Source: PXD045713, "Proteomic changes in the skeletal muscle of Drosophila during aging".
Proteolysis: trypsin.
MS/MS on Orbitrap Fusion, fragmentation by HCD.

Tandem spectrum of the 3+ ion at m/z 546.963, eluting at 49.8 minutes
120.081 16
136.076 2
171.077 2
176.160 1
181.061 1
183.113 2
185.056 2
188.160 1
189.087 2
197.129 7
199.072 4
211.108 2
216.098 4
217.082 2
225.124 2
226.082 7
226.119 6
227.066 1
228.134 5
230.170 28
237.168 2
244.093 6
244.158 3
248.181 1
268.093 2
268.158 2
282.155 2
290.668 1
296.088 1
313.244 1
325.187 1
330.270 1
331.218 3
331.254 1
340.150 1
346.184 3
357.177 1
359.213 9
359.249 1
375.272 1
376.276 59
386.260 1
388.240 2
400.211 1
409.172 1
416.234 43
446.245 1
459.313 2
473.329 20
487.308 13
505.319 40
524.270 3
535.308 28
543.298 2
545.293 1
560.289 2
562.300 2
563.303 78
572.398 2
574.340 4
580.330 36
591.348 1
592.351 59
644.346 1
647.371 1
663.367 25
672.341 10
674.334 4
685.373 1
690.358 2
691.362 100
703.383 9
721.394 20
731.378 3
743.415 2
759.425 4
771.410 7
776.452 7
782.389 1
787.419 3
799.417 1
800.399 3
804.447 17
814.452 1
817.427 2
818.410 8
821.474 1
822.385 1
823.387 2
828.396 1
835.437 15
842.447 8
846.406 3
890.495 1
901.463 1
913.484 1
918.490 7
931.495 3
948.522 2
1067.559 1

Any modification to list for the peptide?
Modified: yes (a TMT 6/10/11-plex tag on the N-terminus and a TMT 6/10/11-plex tag on K10).

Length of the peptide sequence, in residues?
10 residues.

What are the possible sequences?
[TMT6plex]-EGFQLNESEK[TMT6plex] (99%)

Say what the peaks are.
- y1, 376.28
- y2, 505.32
- y3, 592.35
- y4, 721.39
- y5, 835.44
- y6, 948.52
- b1, 359.21
- b2, 416.23
- b3, 563.30
- b4, 691.36
- b5, 804.45
- b6, 918.49
- y1-NH3, 359.25
- y2-H2O, 487.31
- y2-H2O++, 244.16
- y3-H2O, 574.34
- y4-H2O, 703.38
- y5-H2O, 817.43
- y5-NH3, 818.41
- y6-NH3, 931.50
- b3-H2O, 545.29
- b4-NH3, 674.33
- b5-NH3, 787.42
- b6-NH3, 901.46
- a1, 331.22
- a2, 388.24
- a3, 535.31
- a4, 663.37
- a5, 776.45
- a6, 890.50
- ES-CO internal, 189.09
- ES-H2O internal, 199.07
- NE-CO internal, 216.10
- ES internal, 217.08
- NE-H2O internal, 226.08
- LN internal, 228.13
- NE internal, 244.09
- LNE internal, 357.18
- immonium F, 120.08
- cleaved tag, 230.17